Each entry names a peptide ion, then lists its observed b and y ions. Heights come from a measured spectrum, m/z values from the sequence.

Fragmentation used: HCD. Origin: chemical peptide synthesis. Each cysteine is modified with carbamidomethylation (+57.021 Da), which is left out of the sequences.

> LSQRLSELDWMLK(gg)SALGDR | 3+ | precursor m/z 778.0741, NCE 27
[1472.76,14] b12
[1359.67,37] b11
[1228.63,26] b10
[1104.58,26] y9
[1042.55,58] b9
[993.53,13] b16++
[973.54,44] y8
[927.53,15] b8
[860.46,71] y7
[857.95,28] b13++
[814.44,18] b7
[736.88,13] b12++
[680.34,16] b11++
[618.32,100] y6
[614.82,39] b10++
[552.80,20] y9++
[531.29,24] y5
[521.78,14] b9++
[487.27,28] y8++
[460.25,13] y4
[430.73,21] y7++
[347.17,33] y3
[175.12,12] y1

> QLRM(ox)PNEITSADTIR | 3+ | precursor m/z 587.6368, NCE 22
[1005.52,3] y9
[998.51,4] b8
[885.42,14] b7
[876.48,16] y8
[816.92,1] y14++
[763.39,100] y7
[760.38,11] y13++
[756.38,2] b6
[662.35,41] y6
[629.32,2] b11++
[608.81,4] y11++
[593.80,2] b10++
[575.31,15] y5
[550.28,17] b9++
[504.28,12] y4
[499.76,37] b8++
[443.22,51] b7++
[438.74,5] y8++
[389.25,4] y3
[382.20,10] y7++
[378.69,5] b6++
[331.68,2] y6++
[242.15,2] b2
[175.12,1] y1

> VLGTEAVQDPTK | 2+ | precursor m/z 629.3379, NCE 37
[1158.60,3] y11
[1045.52,29] y10
[988.49,4] y9
[887.45,11] y8
[758.40,22] y7
[687.37,15] y6
[588.30,18] y5
[460.24,24] y4
[371.23,1] b4
[345.21,100] y3
[270.18,9] b3
[248.16,12] y2
[213.16,31] b2
[147.11,11] y1

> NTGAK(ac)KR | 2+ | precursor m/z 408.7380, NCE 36
[702.43,16] y6
[601.38,100] y5
[544.36,25] y4
[473.32,21] y3
[351.72,21] y6++
[303.21,12] y2
[301.19,27] y5++
[272.68,9] y4++
[216.10,12] b2
[175.12,29] y1

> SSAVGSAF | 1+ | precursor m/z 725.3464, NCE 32
[560.27,8] b7
[489.23,6] b6
[480.25,17] y5
[402.20,17] b5
[381.18,8] y4
[345.18,25] b4
[324.16,5] y3
[246.11,100] b3
[237.12,30] y2
[175.07,9] b2
[166.09,20] y1

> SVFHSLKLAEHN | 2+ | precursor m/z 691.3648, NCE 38
[1112.61,8] b10
[1048.55,14] y9
[983.57,7] b9
[911.49,42] y8
[824.46,18] y7
[799.45,6] b7
[711.38,21] y6
[671.35,7] b6
[625.34,11] b11++
[598.31,11] y10++
[583.28,25] y5
[558.27,29] b5
[524.78,23] y9++
[471.24,28] b4
[470.20,18] y4
[399.16,16] y3
[270.12,100] y2
[187.11,47] b2
[133.06,35] y1